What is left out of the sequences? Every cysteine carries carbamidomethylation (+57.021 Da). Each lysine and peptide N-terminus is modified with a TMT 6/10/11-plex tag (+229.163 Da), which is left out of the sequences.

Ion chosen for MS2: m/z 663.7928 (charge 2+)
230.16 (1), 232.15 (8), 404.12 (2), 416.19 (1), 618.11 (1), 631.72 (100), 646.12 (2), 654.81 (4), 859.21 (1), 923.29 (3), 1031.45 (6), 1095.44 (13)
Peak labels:
y2: 232.15
y4: 404.12
b1: 416.19
prec-H2O²⁺: 654.81
b5: 923.29
b7: 1095.44
Putative peptide: WM(+15.99)CAEGDGR (strong)
Mods: oxidation on M2
Elemental formula: C51[13C]4H84N15[15N]O18S2
Explained intensity: 22%
Bond coverage: 3 of 8
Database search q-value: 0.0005
Species: Paratrimastix pyriformis
Observed mass: 1325.571 Da
Order taken from the database: M2-E5, G6-D7, G8-R9

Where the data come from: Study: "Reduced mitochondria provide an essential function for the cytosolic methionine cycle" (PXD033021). The sample derives from Paratrimastix pyriformis. Sample conditions: material: cells; tmt channels: differential centrifugation subcellular fractions (LOPIT). enzyme=trypsin. Instrument = Orbitrap Fusion; fragmentation = CID. Fragments were measured at unit resolution, so match them within 0.5 m/z.